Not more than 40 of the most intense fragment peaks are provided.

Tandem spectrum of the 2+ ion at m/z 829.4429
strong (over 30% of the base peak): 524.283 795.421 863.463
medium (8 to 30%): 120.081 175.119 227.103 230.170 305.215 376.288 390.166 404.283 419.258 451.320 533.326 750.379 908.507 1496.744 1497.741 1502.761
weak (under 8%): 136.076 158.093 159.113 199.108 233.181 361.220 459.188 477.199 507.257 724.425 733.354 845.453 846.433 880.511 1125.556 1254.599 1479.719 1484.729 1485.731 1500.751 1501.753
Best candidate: (tmtpro)-VEFDLPEYSVR
Reliability: high
Other possibilities: none
Modified residues: a TMTpro tag on the N-terminus | Calculated mass: 1656.8684 Da | Precursor mass error: +1.7 ppm | Share of listed intensity explained: 78% | Order not fixed by the main ion series: F3-D4, P6-E7, S9-V10
Peak annotations: [(120.081, "F immonium"), (136.076, "Y immonium"), (158.093, "y1-NH3"), (175.119, "y1"), (199.108, "internal PE-CO"), (227.103, "internal PE"), (305.215, "tag ion"), (361.220, "y3"), (376.288, "a1"), (390.166, "internal PEY"), (404.283, "b1"), (477.199, "internal PEYS"), (507.257, "y4-NH3"), (524.283, "y4"), (533.326, "b2"), (733.354, "y6-NH3"), (750.379, "y6"), (795.421, "b4"), (845.453, "y7-H2O"), (846.433, "y7-NH3"), (863.463, "y7"), (880.511, "a5"), (908.507, "b5"), (1125.556, "y9"), (1254.599, "y10")]

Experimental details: Sample species: Rattus norvegicus. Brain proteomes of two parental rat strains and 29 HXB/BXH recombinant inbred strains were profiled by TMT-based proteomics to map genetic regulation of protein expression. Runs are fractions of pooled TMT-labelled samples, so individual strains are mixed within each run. Sample details: material: whole brain. Proteins were proteolysed with trypsin. The instrument was Orbitrap Fusion, and the fragmentation method was HCD.